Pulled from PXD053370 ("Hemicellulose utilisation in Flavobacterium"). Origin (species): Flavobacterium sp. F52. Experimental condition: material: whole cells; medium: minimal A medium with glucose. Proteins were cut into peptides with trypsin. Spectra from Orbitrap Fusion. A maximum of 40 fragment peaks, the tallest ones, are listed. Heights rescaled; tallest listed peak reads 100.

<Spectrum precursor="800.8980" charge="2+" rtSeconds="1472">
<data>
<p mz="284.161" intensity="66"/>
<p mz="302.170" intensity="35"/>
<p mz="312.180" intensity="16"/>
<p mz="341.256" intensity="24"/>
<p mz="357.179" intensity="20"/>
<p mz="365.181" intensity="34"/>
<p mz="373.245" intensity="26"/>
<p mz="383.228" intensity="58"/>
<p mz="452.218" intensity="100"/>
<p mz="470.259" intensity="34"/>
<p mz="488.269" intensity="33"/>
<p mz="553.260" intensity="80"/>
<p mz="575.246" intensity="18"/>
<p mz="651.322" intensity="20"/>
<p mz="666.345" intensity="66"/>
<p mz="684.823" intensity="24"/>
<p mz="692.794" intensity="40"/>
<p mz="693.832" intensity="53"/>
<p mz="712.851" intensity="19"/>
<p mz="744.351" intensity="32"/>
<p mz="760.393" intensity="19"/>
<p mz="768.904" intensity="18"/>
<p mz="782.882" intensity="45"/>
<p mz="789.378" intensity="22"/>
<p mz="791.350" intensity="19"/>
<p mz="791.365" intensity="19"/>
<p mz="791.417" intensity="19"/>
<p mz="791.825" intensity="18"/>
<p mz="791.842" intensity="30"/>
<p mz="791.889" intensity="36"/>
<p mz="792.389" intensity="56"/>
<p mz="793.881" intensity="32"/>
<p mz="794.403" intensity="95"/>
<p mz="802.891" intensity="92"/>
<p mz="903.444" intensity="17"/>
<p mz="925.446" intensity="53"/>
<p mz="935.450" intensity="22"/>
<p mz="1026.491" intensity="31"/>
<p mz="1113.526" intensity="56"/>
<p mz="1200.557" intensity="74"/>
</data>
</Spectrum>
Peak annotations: 452.218 is y4, 794.403 is y7, 553.260 is y5, 1200.557 is y11, 666.345 is y6, 284.161 is b3-H2O, 383.228 is b4-H2O, 1113.526 is y10, 792.389 is precursor-NH3 2+, 693.832 is y13 2+, 925.446 is y8, 791.889 is precursor-H2O 2+, 302.170 is b3, 365.181 is y3, 470.259 is b5-H2O, 488.269 is b5, 744.351 is y14 2+, 1026.491 is y9, 684.823 is y13-H2O 2+, 935.450 is b9, 789.378 is b8-H2O
Putative peptide: ITSVSSTMQITSAM[Oxidation]K
Match confidence: high
Formula: C65H117N17O25S2 | Calculated monoisotopic mass: 1599.7848 Da | Cleavages seen: 12 of 14 | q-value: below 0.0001 | Residues the ladder does not order: A13-K15